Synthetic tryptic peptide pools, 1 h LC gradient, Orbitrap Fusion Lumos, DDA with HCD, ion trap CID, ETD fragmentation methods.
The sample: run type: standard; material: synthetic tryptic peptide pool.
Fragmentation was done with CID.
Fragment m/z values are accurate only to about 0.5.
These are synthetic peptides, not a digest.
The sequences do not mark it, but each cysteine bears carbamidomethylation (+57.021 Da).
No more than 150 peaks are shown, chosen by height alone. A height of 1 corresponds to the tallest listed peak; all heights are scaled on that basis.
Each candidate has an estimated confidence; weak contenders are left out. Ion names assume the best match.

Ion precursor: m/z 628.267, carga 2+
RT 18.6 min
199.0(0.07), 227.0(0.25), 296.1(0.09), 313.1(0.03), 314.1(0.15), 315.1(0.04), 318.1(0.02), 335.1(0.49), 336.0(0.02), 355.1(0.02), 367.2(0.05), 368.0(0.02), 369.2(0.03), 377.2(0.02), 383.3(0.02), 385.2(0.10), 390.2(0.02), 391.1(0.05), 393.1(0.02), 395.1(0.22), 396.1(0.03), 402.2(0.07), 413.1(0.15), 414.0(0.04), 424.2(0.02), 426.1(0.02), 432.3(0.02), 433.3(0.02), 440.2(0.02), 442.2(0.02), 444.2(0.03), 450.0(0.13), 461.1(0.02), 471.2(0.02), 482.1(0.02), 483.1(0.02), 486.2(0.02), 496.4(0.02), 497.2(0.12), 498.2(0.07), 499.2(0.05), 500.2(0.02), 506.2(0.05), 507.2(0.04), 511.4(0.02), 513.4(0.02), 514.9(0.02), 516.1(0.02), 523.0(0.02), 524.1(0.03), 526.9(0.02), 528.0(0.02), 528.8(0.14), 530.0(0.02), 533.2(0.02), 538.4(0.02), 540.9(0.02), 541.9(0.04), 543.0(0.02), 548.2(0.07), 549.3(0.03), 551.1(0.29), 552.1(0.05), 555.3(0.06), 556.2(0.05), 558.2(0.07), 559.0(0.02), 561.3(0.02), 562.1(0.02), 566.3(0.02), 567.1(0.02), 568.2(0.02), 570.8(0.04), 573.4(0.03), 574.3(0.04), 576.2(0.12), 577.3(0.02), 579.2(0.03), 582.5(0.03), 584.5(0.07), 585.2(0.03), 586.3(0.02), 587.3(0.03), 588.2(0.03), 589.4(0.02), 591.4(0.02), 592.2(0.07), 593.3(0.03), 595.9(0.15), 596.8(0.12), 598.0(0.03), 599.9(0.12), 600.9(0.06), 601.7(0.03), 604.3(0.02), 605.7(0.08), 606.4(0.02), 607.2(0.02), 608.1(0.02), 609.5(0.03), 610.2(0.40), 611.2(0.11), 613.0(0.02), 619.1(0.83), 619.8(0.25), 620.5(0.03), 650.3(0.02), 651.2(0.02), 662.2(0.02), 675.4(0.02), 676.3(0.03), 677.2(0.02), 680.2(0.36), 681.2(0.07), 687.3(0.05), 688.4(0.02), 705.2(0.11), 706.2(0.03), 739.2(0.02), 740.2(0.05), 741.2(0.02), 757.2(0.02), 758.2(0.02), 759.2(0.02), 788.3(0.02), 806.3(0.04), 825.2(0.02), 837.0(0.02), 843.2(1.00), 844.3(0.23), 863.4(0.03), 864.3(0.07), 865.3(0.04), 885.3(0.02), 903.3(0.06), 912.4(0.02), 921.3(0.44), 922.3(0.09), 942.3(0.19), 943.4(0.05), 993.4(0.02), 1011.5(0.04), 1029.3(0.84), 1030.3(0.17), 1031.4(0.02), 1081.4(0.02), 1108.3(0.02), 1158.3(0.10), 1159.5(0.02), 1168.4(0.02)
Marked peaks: 335.1 = y2; 450.0 = y3; 551.1 = y4; 680.2 = y5; 843.2 = y6; 942.3 = y7; 1029.3 = y8; 1158.3 = y9; 227.0 = b2; 314.1 = b3; 413.1 = b4; 576.2 = b5; 705.2 = b6; 806.3 = b7; 921.3 = b8; 1081.4 = b9; 662.2 = y5-H2O; 296.1 = b3-H2O; 395.1 = b4-H2O; 558.2 = b5-H2O; 687.3 = b6-H2O; 788.3 = b7-H2O; 903.3 = b8-H2O; 199.0 = a2; 385.2 = a4; 619.1 = precursor-H2O++; 396.1 = b4-H2O iso1; 414.0 = b4 iso1; 552.1 = y4 iso1; 577.3 = b5 iso1; 681.2 = y5 iso1; 688.4 = b6-H2O iso1; 706.2 = b6 iso1; 844.3 = y6 iso1; 922.3 = b8 iso1; 943.4 = y7 iso1; 1030.3 = y8 iso1; 1159.5 = y9 iso1
Proposed peptide: PESVYETDCR
Confidence in the match: confident, 99%
Modifications: only the fixed ones
Intensity explained: 62%
Bonds covered: 9 of 9
Measured neutral mass: 1254.519 Da